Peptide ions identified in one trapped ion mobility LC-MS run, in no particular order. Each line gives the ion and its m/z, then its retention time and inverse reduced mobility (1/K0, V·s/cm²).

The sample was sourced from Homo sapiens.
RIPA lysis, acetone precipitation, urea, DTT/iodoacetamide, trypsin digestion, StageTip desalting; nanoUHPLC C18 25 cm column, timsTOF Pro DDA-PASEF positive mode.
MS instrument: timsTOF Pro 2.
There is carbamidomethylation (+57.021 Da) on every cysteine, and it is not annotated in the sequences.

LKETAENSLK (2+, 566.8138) RT 8.0 min; 1/K0 = 0.924
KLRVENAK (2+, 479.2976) RT 5.5 min; 1/K0 = 0.841
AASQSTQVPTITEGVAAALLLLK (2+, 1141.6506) RT 63.6 min; 1/K0 = 1.291
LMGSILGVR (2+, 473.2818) RT 35.7 min; 1/K0 = 0.804
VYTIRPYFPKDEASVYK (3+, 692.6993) RT 31.4 min; 1/K0 = 0.978
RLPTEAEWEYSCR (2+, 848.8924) RT 23.4 min; 1/K0 = 1.073
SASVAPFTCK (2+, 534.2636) RT 17.4 min; 1/K0 = 0.843
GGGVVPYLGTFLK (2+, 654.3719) RT 55.6 min; 1/K0 = 0.962
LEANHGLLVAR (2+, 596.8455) RT 18.4 min; 1/K0 = 0.951
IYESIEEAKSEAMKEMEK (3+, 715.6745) RT 32.8 min; 1/K0 = 0.997
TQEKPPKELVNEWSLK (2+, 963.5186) RT 27.6 min; 1/K0 = 1.161
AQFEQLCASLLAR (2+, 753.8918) RT 44.3 min; 1/K0 = 1.054
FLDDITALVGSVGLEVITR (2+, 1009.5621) RT 64.0 min; 1/K0 = 1.218
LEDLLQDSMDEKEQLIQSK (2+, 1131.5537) RT 40.4 min; 1/K0 = 1.261
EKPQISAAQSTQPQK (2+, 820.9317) RT 8.7 min; 1/K0 = 1.055
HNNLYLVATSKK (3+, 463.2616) RT 14.0 min; 1/K0 = 0.762
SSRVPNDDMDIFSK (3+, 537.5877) RT 27.3 min; 1/K0 = 0.776
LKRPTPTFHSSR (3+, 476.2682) RT 8.2 min; 1/K0 = 0.743
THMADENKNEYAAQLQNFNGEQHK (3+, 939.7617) RT 18.5 min; 1/K0 = 1.128
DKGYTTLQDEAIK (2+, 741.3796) RT 18.3 min; 1/K0 = 1.018
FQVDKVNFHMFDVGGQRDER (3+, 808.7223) RT 39.4 min; 1/K0 = 1.055
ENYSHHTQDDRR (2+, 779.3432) RT 2.6 min; 1/K0 = 0.995
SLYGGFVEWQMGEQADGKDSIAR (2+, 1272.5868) RT 46.5 min; 1/K0 = 1.390
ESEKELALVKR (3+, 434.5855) RT 12.3 min; 1/K0 = 0.733
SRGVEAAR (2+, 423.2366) RT 3.5 min; 1/K0 = 0.767
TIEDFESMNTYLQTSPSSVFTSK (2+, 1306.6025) RT 53.7 min; 1/K0 = 1.335
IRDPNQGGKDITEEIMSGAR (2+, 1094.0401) RT 27.2 min; 1/K0 = 1.210
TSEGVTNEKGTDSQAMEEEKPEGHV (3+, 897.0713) RT 12.2 min; 1/K0 = 1.001
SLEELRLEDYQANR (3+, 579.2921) RT 28.4 min; 1/K0 = 0.807
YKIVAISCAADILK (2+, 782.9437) RT 44.2 min; 1/K0 = 1.128
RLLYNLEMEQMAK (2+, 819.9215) RT 34.4 min; 1/K0 = 1.113
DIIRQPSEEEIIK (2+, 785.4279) RT 26.7 min; 1/K0 = 1.079
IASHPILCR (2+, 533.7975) RT 12.4 min; 1/K0 = 0.901
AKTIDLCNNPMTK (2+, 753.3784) RT 19.8 min; 1/K0 = 1.055
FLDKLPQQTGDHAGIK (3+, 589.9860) RT 21.0 min; 1/K0 = 0.883
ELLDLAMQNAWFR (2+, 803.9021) RT 59.7 min; 1/K0 = 1.075
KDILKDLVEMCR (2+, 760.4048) RT 37.2 min; 1/K0 = 1.027
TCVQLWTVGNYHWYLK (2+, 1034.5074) RT 52.6 min; 1/K0 = 1.281
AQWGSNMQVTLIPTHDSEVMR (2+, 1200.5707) RT 43.7 min; 1/K0 = 1.304
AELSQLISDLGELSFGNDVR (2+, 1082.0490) RT 62.4 min; 1/K0 = 1.251
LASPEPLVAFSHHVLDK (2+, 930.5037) RT 44.1 min; 1/K0 = 1.174
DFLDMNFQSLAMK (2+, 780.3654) RT 58.3 min; 1/K0 = 1.054
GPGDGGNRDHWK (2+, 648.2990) RT 6.2 min; 1/K0 = 0.933
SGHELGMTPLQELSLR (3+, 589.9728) RT 43.9 min; 1/K0 = 0.829
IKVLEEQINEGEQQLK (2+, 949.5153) RT 28.7 min; 1/K0 = 1.153
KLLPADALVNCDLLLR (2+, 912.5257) RT 52.6 min; 1/K0 = 1.172
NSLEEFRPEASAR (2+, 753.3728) RT 18.8 min; 1/K0 = 1.028
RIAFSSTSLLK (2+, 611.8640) RT 29.8 min; 1/K0 = 0.954
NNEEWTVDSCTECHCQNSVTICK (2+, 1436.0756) RT 22.7 min; 1/K0 = 1.315
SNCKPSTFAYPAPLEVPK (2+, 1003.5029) RT 35.9 min; 1/K0 = 1.173
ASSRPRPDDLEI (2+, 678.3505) RT 19.6 min; 1/K0 = 0.962
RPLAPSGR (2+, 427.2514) RT 6.6 min; 1/K0 = 0.808
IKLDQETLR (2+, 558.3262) RT 17.0 min; 1/K0 = 0.907
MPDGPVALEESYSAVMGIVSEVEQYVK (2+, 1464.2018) RT 64.3 min; 1/K0 = 1.426
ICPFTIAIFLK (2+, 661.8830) RT 61.6 min; 1/K0 = 0.967
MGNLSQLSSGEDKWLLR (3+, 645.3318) RT 43.3 min; 1/K0 = 0.894
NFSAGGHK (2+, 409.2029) RT 5.0 min; 1/K0 = 0.757
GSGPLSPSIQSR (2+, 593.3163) RT 16.8 min; 1/K0 = 0.903
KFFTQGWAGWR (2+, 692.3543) RT 37.9 min; 1/K0 = 0.976
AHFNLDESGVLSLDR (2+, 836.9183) RT 39.2 min; 1/K0 = 1.093
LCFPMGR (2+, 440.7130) RT 28.6 min; 1/K0 = 0.779
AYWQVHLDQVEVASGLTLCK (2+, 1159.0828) RT 51.7 min; 1/K0 = 1.299
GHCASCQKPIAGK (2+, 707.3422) RT 5.6 min; 1/K0 = 0.987
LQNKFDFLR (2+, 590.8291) RT 30.3 min; 1/K0 = 0.945
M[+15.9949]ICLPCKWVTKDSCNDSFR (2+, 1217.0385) RT 48.5 min; 1/K0 = 1.292
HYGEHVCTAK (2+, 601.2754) RT 5.9 min; 1/K0 = 0.906
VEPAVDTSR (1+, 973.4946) RT 10.9 min; 1/K0 = 1.131
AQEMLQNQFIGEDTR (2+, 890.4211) RT 30.7 min; 1/K0 = 1.111